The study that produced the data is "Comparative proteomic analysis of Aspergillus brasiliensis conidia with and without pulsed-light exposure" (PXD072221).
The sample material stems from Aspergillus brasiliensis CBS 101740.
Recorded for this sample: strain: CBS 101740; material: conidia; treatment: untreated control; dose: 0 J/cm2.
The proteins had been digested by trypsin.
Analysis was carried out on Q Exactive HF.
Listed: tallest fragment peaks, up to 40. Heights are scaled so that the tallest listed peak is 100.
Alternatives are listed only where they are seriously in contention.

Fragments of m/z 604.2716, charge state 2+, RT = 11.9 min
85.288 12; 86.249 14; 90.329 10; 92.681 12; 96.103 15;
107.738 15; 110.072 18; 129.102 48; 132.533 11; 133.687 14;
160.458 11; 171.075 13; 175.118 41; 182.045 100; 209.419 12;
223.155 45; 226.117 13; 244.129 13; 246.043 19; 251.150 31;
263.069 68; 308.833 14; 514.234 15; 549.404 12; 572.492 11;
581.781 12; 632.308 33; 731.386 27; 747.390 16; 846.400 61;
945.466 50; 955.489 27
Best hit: DM(ox)VDVTNNQR
Match confidence: 0.99
Mods: oxidation on M2
Backbone bonds with an ion: 5 of 9
From protein: Catalase (ASPBRDRAFT_130627, A0A1L9UD77)
Residues: 32-41
Residues the ladder does not order: D1-M2, T6-Q9
Labelled peaks: 175.118 -> y1, 632.308 -> y5, 731.386 -> y6, 846.400 -> y7, 945.466 -> y8, 263.069 -> b2, 514.234 -> y4-NH3